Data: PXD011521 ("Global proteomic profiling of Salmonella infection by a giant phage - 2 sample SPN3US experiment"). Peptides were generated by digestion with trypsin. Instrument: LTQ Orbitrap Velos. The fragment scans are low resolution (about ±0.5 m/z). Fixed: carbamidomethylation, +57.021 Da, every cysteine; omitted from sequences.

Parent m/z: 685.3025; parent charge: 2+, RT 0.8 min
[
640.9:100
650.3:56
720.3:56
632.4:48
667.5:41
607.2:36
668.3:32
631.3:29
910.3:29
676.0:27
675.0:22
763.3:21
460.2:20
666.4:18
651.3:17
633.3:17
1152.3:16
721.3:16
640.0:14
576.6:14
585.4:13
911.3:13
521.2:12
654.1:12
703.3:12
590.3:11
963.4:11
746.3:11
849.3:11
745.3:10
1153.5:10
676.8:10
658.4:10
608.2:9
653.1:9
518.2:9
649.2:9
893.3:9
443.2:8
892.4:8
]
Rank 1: ATSFNELM(ox)NQQA
Conf.: high, 99%
Modified residues: oxidation on M8; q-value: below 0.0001; Stretches of unproven order: A1-F4, N9-Q10, Q11-A12
Peak labels: y4-17 = 443.2; y4 = 460.2; b5 = 521.2; y5 = 607.2; y5 isotope = 608.2; b6 = 650.3; b6 isotope = 651.3; y6-17 = 703.3; y6 = 720.3; y6 isotope = 721.3; b7-18 = 745.3; b7-17 = 746.3; b7 = 763.3; y7 = 849.3; b8-18 = 892.4; b8-17 = 893.3; b8 = 910.3; b8 isotope = 911.3; y8 = 963.4; b10 = 1152.3; b10 isotope = 1153.5